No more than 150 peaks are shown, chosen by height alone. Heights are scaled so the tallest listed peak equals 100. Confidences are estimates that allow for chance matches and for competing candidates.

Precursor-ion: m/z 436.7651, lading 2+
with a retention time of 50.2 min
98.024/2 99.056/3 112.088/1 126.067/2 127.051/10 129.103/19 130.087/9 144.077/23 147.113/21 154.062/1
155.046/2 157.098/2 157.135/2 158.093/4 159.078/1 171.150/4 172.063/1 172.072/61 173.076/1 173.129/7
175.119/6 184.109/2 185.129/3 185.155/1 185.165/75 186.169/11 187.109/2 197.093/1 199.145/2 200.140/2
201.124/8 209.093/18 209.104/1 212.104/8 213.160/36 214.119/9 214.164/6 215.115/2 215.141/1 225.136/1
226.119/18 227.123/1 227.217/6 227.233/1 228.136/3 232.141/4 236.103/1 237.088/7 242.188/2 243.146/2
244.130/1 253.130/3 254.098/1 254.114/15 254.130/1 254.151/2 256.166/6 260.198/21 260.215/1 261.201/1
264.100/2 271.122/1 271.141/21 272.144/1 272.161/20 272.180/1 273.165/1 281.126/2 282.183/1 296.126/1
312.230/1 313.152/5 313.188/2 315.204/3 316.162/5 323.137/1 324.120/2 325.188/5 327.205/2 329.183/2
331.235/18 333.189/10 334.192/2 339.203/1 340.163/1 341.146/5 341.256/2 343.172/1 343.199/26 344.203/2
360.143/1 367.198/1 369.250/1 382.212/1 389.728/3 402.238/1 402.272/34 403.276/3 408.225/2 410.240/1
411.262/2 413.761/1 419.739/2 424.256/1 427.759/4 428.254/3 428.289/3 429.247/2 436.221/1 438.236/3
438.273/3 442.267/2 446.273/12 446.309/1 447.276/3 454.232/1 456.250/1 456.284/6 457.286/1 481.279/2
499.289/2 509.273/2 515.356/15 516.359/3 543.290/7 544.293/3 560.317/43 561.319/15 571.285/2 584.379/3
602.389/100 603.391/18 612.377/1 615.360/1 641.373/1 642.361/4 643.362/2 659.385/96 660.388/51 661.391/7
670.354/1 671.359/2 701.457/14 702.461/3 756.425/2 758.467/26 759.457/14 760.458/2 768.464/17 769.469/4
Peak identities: y1 +K = 147.113, y2 +L = 260.198, y3 +A = 331.235, y4 +A = 402.272, y5 +L = 515.356, y6 +S = 602.389, y7 +V = 701.457, b2 +NG = 172.072, b3 +V = 271.141, y1-H2O = 129.103, y1-NH3 = 130.087, y2-H2O = 242.188, y6-H2O = 584.379, b2-H2O = 154.062, b2-NH3 = 155.046, b3-H2O = 253.130, b3-NH3 = 254.114, b4-H2O = 340.163, b4-NH3 = 341.146, b5-NH3 = 454.232, a2 = 144.077, a3 = 243.146, prec-H2O++ = 427.759, prec-NH3++ = 428.254, int GVS-H2O = 226.119, int GVS = 244.130, int SLA-H2O = 254.151, int LAA = 256.166, int SLA = 272.161, int SLAA = 343.199, int LAAL = 369.250, b2 isotope = 173.076, int GVS-H2O isotope = 227.123, y2 isotope = 261.201, b3 isotope = 272.144, int SLA isotope = 273.165, int SLAA isotope = 344.203, y4 isotope = 403.276, y5 isotope = 516.359, y6 isotope = 603.391, y7 isotope = 702.461
Rank 1: NGVSLAALK
P(correct): 99%
PTMs: none
Mass error: +3.4 ppm
Matched intensity: 43%
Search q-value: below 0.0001
Observed mass: 871.516 Da
Stretches of unproven order: N1-G2
Probable second peptide in the scan: IVVNLTGR (2+, m/z 436.27): y1 = 175.119, b2 = 213.160, y2 = 232.141, b3 = 312.230, y3 = 333.189, y4 = 446.273, y5 = 560.317, y6 = 659.385

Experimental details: Species: Danio rerio. Protease: trypsin. The fragmentation method was HCD.